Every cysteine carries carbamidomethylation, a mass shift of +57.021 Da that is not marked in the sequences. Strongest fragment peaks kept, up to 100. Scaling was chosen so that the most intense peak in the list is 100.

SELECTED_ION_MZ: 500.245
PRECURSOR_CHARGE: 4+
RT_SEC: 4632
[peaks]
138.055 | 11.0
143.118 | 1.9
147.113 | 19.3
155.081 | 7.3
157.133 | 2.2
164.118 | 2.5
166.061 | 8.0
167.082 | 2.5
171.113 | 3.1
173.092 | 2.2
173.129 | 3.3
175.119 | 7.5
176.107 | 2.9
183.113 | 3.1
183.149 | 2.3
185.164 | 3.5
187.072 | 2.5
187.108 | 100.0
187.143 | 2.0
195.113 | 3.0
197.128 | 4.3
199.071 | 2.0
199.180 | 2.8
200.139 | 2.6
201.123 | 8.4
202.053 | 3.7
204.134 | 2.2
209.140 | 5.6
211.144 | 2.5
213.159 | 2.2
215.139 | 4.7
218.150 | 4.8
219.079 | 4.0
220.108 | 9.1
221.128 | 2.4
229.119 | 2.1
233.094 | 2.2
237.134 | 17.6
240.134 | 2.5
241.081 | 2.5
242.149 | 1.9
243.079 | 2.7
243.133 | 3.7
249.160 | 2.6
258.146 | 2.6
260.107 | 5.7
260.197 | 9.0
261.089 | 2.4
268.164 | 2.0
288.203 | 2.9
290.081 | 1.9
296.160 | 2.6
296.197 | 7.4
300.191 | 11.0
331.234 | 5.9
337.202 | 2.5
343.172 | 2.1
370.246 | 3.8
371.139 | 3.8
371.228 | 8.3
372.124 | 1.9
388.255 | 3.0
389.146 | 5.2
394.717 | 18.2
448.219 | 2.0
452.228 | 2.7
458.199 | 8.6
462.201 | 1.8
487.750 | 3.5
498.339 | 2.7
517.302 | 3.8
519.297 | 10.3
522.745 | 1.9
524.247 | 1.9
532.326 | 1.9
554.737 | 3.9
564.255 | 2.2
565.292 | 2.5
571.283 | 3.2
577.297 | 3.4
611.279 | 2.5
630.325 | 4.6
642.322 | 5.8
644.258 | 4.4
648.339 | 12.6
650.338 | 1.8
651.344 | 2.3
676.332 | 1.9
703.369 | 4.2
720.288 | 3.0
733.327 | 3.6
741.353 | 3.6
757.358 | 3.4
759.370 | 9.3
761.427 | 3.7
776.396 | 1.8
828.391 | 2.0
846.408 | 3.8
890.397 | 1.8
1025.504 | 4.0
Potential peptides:
  AM(+15.99)KDEEKM(+15.99)EILEMQLK, probability 0.70
  AM(+15.99)KDEEKMELQEMQLK at M+1, probability 0.30
The fragments do not clearly separate these candidates.
Peak identities (first sequence): y1+ at 147.113 | y5+ at 648.339 | y4+ at 519.297 | y2+ at 260.197 | y3-NH3+ at 371.228 | b2-CH4SO+ at 155.081 | y5-H2O+ at 630.325 | b2+ at 219.079 | y3-H2O+ at 370.246 | y6+ at 761.427 | y3+ at 388.255 | b6+ at 720.288 | b4+ at 462.201

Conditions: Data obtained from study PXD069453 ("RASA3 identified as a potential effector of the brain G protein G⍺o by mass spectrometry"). The sample material stems from Mus musculus. Experimental condition: material: whole brain lysate immunoprecipitate; treatment: anti-Gαo IP, GTPγS; dose: 100 µM nucleotide; extract: gel plug in-gel tryptic digest. Peptides were generated by digestion with trypsin. For these measurements the instrument was Q Exactive Plus and fragmentation was done by HCD.